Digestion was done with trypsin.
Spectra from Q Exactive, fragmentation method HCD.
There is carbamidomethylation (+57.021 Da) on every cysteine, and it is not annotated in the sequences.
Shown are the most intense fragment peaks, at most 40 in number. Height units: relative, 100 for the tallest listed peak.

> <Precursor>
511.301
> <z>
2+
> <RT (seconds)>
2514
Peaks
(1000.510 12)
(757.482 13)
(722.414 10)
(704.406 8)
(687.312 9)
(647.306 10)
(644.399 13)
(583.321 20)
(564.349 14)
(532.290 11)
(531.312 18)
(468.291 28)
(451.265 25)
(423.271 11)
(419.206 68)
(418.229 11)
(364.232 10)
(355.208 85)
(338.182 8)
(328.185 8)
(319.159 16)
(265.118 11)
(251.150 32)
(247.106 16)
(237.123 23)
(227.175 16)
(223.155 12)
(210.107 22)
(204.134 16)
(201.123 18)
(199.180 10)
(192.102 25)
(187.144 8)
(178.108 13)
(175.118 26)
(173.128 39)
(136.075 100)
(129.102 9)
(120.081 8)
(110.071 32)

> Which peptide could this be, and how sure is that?
- YTLILVDGK (confidence 0.99)

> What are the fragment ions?
ion	m/z
y1-H2O	129.102
Y immonium	136.075
y2	204.134
a2	237.123
b2-H2O	247.106
b2	265.118
y3	319.159
internal LVD	328.185
y4	418.229
y5	531.312
y6	644.399
y7	757.482